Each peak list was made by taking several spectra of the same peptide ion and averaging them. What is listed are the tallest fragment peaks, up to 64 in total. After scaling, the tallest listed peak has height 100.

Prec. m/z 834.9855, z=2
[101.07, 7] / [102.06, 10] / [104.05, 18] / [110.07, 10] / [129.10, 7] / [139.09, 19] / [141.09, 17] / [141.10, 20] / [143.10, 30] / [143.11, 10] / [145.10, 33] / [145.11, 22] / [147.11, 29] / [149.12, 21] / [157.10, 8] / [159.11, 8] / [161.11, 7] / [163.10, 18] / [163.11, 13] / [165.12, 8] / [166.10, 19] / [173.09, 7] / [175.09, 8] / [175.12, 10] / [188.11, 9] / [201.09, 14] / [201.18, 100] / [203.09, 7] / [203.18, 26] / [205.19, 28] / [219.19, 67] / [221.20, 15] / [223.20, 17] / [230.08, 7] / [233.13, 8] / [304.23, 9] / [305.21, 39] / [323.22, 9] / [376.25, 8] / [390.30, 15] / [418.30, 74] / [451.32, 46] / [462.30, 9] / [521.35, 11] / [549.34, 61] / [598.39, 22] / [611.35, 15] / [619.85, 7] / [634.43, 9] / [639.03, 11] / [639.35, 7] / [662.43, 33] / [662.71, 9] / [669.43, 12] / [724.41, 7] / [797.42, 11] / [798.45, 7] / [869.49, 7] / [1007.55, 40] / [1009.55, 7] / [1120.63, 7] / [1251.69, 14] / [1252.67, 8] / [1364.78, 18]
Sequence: (itraq8)-IMLPLGEC(cam)K(itraq8)
Estimated probability: 99%
Lower-ranked matches: n/a
Calculated monoisotopic mass: 1667.9564 Da
Protein match: Ribosomal RNA large subunit methyltransferase K/L (rlmL, P75864)
Position in protein: 57-65
Stretches of unproven order: P4-L5, G6-E7
Explained peaks:
[101.07, 7] <none> / [102.06, 10] <E immonium> / [104.05, 18] <M immonium> / [110.07, 10] <none> / [129.10, 7] <none> / [139.09, 19] <none> / [141.09, 17] <none> / [141.10, 20] <none> / [143.10, 30] <none> / [143.11, 10] <none> / [145.10, 33] <none> / [145.11, 22] <none> / [147.11, 29] <none> / [149.12, 21] <none> / [157.10, 8] <none> / [159.11, 8] <none> / [161.11, 7] <none> / [163.10, 18] <none> / [163.11, 13] <none> / [165.12, 8] <none> / [166.10, 19] <none> / [173.09, 7] <none> / [175.09, 8] <none> / [175.12, 10] <none> / [188.11, 9] <none> / [201.09, 14] <none> / [201.18, 100] <none> / [203.09, 7] <none> / [203.18, 26] <none> / [205.19, 28] <none> / [219.19, 67] <none> / [221.20, 15] <none> / [223.20, 17] <none> / [230.08, 7] <none> / [233.13, 8] <none> / [304.23, 9] <none> / [305.21, 39] <tag ion> / [323.22, 9] <none> / [376.25, 8] <none> / [390.30, 15] <a1> / [418.30, 74] <b1> / [451.32, 46] <y1> / [462.30, 9] <none> / [521.35, 11] <a2> / [549.34, 61] <b2> / [598.39, 22] <none> / [611.35, 15] <y2> / [619.85, 7] <none> / [634.43, 9] <a3> / [639.03, 11] <none> / [639.35, 7] <none> / [662.43, 33] <b3> / [662.71, 9] <none> / [669.43, 12] <none> / [724.41, 7] <none> / [797.42, 11] <y4> / [798.45, 7] <none> / [869.49, 7] <none> / [1007.55, 40] <y6> / [1009.55, 7] <none> / [1120.63, 7] <y7> / [1251.69, 14] <y8> / [1252.67, 8] <y8+i> / [1364.78, 18] <none>

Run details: Species: Escherichia coli. The spectra were recorded with HCD fragmentation.